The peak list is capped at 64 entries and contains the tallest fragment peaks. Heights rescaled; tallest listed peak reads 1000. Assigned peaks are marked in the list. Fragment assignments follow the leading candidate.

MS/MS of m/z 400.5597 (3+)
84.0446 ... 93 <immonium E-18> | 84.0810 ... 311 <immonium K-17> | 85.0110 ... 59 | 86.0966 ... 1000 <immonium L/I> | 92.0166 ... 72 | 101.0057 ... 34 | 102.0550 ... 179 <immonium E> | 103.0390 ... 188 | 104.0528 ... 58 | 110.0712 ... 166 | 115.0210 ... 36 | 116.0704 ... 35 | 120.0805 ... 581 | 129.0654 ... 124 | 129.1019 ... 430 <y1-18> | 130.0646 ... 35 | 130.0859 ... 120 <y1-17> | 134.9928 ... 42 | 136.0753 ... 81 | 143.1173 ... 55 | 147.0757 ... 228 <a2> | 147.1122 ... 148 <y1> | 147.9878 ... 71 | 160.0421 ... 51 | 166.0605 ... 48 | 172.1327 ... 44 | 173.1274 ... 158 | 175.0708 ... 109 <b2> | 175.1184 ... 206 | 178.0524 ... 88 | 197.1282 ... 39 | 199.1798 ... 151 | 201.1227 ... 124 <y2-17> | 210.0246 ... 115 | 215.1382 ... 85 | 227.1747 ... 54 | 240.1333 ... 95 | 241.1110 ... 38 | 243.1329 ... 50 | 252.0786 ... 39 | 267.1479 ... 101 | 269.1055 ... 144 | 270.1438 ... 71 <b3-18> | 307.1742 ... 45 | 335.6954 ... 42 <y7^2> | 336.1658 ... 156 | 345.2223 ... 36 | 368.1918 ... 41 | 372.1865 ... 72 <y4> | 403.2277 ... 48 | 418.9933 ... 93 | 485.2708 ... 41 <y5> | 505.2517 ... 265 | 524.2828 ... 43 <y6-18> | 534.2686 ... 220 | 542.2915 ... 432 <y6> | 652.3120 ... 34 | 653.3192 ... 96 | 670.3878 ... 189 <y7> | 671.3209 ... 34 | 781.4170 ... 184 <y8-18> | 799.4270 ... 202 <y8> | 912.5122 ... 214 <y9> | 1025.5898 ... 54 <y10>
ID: SSLLEKGLD(-h2o)GAK
Confidence in the match: 80%
Other contenders: other [20%]
Precursor neutral mass: 1198.657 Da

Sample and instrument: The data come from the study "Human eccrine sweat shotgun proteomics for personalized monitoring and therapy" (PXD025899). The sample comes from Homo sapiens. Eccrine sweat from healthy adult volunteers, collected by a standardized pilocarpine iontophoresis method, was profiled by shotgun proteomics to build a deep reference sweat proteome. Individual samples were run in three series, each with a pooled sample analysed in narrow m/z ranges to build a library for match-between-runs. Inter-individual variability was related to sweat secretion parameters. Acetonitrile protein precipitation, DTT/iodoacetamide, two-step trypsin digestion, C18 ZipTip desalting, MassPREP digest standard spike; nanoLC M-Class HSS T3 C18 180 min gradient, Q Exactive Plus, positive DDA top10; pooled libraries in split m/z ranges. Sample conditions: material: eccrine sweat; clinical group: healthy. Digestion enzyme: trypsin. Acquisition instrument: Q Exactive Plus. Charge deconvolution was applied to those fragments whose charge was readable.